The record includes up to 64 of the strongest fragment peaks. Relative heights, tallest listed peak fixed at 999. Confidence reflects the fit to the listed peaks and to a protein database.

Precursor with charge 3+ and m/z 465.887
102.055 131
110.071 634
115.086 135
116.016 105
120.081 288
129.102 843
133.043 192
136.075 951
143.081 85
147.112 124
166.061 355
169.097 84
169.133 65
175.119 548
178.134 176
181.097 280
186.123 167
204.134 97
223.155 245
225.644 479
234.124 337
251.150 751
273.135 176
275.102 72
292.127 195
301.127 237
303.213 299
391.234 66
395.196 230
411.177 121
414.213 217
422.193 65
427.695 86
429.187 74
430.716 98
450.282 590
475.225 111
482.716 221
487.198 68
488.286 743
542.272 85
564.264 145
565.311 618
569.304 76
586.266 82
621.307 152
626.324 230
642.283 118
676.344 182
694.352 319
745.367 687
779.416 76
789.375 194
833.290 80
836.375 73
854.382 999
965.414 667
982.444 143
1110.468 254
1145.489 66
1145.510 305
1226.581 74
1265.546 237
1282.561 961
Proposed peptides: {"LHYQC(cam)EDFKR": "99%"}
Modified residues: carbamidomethylation on C5
Chemical formula: C61H90N18O18S
Calculated monoisotopic mass: 1394.6401 Da
Share of listed intensity explained: 62%
Bond coverage: 9 of 9
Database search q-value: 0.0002
Order not fixed by the main ion series: none
Fragment ions:
ion	m/z
y1+	175.119
y2+	303.213
y3+	450.282
y3++	225.644
y4+	565.311
y5+	694.352
y6+	854.382
y6++	427.695
y7+	982.444
y8+	1145.510
y9+	1282.561
b2+	251.150
b3+	414.213
b4+	542.272
y5-H2O+	676.344
y6-H2O+	836.375
y7-NH3+	965.414
y7-H2O++	482.716
y9-NH3+	1265.546
a2+	223.155
internal HY-CO	273.135
internal YQ	292.127
internal HY	301.127
internal HYQ	429.187
imm E	102.055
imm H	110.071
imm F	120.081
imm C(cam)	133.043
imm Y	136.075

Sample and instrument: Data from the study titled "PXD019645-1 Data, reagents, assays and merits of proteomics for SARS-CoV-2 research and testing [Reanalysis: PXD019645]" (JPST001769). Enzyme used for proteolysis: trypsin. The experiment used Orbitrap Fusion Lumos as its mass spectrometer.